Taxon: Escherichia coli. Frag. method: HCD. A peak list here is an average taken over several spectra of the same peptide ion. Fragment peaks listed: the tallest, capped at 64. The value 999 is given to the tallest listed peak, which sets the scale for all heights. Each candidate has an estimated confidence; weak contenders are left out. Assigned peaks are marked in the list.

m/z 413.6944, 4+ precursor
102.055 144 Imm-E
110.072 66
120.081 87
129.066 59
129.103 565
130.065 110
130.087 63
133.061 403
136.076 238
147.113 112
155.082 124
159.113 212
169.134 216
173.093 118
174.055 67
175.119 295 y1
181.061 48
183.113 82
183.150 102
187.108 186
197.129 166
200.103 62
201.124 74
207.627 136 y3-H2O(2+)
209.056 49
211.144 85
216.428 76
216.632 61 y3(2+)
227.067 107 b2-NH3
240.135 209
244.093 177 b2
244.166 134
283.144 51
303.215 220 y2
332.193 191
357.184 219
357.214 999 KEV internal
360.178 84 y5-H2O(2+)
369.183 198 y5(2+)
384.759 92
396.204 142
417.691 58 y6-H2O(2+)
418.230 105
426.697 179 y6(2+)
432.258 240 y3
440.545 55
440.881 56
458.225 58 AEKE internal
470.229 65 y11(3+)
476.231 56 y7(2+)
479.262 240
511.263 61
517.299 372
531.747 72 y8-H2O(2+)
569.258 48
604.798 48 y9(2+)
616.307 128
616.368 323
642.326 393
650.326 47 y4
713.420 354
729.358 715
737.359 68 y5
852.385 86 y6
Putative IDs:
#1 DQAEKEVDSW(+31.99)EKR (99%)
Mods: dioxidation on W10
Calculated mass: 1650.7485 Da
Intensity explained: 32%
Backbone bonds with an ion: 9 of 12
Residues the ladder does not order: D1-Q2, A3-E4, K5-E6